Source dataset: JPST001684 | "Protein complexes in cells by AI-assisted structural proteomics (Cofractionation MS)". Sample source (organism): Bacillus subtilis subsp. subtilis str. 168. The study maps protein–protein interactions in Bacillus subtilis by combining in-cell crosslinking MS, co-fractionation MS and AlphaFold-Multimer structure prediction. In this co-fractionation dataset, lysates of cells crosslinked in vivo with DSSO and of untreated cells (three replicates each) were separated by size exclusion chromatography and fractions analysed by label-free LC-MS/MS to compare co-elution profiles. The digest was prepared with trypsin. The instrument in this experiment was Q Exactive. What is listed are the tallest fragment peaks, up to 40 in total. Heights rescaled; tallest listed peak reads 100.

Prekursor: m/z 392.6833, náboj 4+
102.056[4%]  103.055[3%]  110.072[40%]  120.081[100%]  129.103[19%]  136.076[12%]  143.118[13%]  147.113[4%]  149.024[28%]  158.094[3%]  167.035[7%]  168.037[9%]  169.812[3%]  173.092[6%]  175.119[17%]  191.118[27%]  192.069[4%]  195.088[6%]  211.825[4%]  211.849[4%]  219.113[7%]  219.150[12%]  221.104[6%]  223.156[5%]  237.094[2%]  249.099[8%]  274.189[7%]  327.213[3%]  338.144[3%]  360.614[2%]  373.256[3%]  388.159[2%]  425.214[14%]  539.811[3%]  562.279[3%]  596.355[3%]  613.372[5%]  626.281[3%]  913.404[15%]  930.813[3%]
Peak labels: 175.119 is y1 +R; 425.214 is y3 +SY; 562.279 is y4 +H; 913.404 is y7 +GMY; 219.113 is b2 +AF; 158.094 is y1-NH3; 191.118 is a2; 195.088 is HG internal; 102.056 is E immonium; 110.072 is H immonium; 120.081 is F immonium; 136.076 is Y immonium
Leading candidate: AFVAEHGMYHSYR (90%)
Modified residues: none
Precursor mass error: +0.2 ppm
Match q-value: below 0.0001
Protein: Ribonucleoside-diphosphate reductase subunit alpha (nrdE, P50620)
Protein's organism: Bacillus subtilis
Order not fixed by the main ion series: A1-F2, V3-H6, G7-Y9, S11-Y12